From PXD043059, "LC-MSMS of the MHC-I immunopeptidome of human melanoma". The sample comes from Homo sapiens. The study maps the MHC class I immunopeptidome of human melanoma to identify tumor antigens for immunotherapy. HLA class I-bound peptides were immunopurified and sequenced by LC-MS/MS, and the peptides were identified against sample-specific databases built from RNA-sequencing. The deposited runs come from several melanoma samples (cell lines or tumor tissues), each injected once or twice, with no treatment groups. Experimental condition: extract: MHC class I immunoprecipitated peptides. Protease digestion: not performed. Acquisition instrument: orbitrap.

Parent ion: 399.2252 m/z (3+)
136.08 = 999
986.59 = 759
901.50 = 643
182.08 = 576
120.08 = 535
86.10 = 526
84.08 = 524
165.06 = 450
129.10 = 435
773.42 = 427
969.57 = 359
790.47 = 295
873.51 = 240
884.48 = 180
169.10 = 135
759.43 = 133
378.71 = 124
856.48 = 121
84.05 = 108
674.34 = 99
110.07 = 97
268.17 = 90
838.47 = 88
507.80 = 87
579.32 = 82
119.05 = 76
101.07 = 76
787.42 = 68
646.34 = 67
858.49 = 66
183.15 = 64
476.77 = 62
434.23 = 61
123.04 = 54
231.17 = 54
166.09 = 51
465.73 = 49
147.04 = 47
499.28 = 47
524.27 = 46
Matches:
* KVNQFRQLY (confidence 90%)
Modified residues: none
Explained intensity: 53%
Bond coverage: 3 of 8
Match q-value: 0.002
Organism: Homo sapiens
Residues whose order the peaks leave open: K1-F5, R6-Q7
Fragment assignments: {"136.08": "Y immonium", "901.50": "b(7)", "182.08": "y(1)", "120.08": "F immonium", "86.10": "L/I immonium", "84.08": "K-NH3 immonium", "873.51": "a(7)", "884.48": "b(7)-NH3", "378.71": "b(6)-NH3++", "84.05": "Q-NH3 immonium", "507.80": "b(8)++", "579.32": "y(4)", "101.07": "Q immonium", "499.28": "b(8)-NH3++"}